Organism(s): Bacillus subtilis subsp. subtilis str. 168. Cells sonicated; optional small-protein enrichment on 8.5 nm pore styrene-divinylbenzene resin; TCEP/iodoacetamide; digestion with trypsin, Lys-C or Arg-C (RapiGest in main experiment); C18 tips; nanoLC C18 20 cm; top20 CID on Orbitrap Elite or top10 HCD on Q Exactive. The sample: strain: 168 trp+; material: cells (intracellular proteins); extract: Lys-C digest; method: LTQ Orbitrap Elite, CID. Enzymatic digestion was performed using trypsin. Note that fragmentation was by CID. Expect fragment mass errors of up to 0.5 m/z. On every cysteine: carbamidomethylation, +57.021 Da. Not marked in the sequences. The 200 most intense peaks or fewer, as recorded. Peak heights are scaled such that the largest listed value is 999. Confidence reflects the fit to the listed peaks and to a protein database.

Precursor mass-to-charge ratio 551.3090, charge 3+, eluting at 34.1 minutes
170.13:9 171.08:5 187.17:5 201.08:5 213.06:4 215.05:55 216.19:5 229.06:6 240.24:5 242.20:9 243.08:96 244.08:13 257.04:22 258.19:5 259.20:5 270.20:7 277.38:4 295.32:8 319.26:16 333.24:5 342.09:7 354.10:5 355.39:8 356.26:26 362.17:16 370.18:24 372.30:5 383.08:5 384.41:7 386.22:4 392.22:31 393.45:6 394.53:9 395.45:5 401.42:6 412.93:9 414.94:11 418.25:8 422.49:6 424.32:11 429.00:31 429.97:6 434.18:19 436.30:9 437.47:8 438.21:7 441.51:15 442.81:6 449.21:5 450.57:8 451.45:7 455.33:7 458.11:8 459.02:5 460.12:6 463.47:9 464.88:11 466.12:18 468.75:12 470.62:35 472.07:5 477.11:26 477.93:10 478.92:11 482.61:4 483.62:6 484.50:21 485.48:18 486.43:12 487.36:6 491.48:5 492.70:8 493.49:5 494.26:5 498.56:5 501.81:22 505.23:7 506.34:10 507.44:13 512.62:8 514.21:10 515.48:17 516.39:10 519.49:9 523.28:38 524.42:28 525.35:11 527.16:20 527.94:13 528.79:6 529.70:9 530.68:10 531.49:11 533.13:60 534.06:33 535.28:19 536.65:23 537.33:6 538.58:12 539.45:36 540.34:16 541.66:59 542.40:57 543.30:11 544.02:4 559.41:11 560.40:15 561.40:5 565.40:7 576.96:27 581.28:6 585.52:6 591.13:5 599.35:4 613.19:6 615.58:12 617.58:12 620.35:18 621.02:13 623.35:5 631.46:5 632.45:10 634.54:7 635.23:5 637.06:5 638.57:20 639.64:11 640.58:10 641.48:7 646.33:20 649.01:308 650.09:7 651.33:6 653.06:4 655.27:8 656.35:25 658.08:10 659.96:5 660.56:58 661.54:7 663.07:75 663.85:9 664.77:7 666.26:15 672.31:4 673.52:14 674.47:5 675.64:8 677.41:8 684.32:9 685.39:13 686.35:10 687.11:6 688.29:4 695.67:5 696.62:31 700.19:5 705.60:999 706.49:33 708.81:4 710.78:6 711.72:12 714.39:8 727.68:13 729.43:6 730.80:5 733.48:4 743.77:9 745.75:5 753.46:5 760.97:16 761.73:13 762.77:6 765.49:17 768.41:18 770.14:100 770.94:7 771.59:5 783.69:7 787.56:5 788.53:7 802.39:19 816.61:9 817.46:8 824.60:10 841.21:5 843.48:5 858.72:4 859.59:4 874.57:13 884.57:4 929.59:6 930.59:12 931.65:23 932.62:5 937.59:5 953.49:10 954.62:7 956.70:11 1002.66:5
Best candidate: LELGSVGDIIHRGGTK
Confidence: almost certain, 99%
Modifications: none; Formula: C71H122N22O23; Theoretical neutral mass: 1650.9053 Da; Error: -0.1 ppm; Matched intensity: 43%; Bond coverage: 6 of 15; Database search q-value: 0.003; From protein: ATP-dependent 6-phosphofructokinase (pfkA, O34529); Residues: 52-67; Observed mass: 1650.905 Da; Residues the ladder does not order: G4-S5, D8-K16
Assigned peaks:
215.05	a2
243.08	b2
356.26	b3
527.16	y10²⁺
576.96	y11²⁺
649.01	y13²⁺
656.35	b7
705.60	y14²⁺
770.14	y15²⁺